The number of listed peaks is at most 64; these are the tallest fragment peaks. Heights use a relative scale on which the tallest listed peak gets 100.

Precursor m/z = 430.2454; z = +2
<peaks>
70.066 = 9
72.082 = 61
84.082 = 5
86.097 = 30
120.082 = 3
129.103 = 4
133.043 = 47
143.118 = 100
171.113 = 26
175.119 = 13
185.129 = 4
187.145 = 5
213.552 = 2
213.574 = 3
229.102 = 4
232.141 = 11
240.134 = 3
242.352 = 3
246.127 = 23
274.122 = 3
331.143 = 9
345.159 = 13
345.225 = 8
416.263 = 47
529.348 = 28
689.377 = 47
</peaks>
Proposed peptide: AVC[+57.0215]LALGR
P(correct): 0.99
Chemical formula: C36H66N12O10S
Calculated monoisotopic mass: 858.4746 Da
Error: +2.0 ppm
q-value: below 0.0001
Stretches of unproven order: A1-V2
Explained peaks: y_1 (175.119) | y_2 (232.141) | y_3 (345.225) | y_4 (416.263) | y_5 (529.348) | y_6 (689.377) | b_2 (171.113) | b_3 (331.143) | a_2 (143.118) | int LA (185.129) | int C[+57.0215]L-CO (246.127) | int C[+57.0215]L (274.122) | int C[+57.0215]LA (345.159) | immonium V (72.082) | immonium L/I (86.097) | immonium C(cam) (133.043)

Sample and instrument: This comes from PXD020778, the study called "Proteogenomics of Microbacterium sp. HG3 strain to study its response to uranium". organism=Microbacterium sp. Conditions of this sample: strain: HG3. The digesting enzyme was trypsin. Mass spectrometer used: Q Exactive HF.